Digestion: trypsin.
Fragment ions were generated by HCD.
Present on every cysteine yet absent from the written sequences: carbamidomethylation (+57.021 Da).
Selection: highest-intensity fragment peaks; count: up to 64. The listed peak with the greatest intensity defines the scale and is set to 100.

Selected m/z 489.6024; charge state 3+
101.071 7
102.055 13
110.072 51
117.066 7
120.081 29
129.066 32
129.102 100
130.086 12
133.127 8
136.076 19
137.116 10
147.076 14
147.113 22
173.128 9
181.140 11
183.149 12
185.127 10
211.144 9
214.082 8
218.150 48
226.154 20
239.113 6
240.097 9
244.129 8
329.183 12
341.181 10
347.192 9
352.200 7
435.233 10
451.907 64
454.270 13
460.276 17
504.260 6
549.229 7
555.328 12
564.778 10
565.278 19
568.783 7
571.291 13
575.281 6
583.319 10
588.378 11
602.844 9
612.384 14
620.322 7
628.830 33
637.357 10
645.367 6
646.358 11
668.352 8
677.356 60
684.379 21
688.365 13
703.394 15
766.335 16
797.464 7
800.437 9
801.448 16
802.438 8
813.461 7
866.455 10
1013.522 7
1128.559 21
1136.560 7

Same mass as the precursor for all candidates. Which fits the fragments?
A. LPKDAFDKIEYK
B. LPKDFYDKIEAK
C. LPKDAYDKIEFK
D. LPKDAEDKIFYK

LPKDFYDKIEAK, listed as B.

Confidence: very strong, 99%
Fragment ions: 102.055 [imm E], 120.081 [imm F], 129.102 [y1-H2O], 130.086 [y1-NH3], 136.076 [imm Y], 147.113 [y1], 183.149 [a2], 211.144 [b2], 218.150 [y2], 329.183 [y3-H2O], 341.181 [PKD internal], 347.192 [y3], 352.200 [y6 2+], 451.907 [y11 3+], 454.270 [b4], 460.276 [y4], 504.260 [b8 2+], 564.778 [y9 2+], 583.319 [b5-H2O], 588.378 [y5], 620.322 [y10-NH3 2+], 628.830 [y10 2+], 668.352 [y11-H2O 2+], 677.356 [y11 2+], 703.394 [y6], 766.335 [PKDFYD internal], 866.455 [y7], 1013.522 [y8], 1128.559 [y9]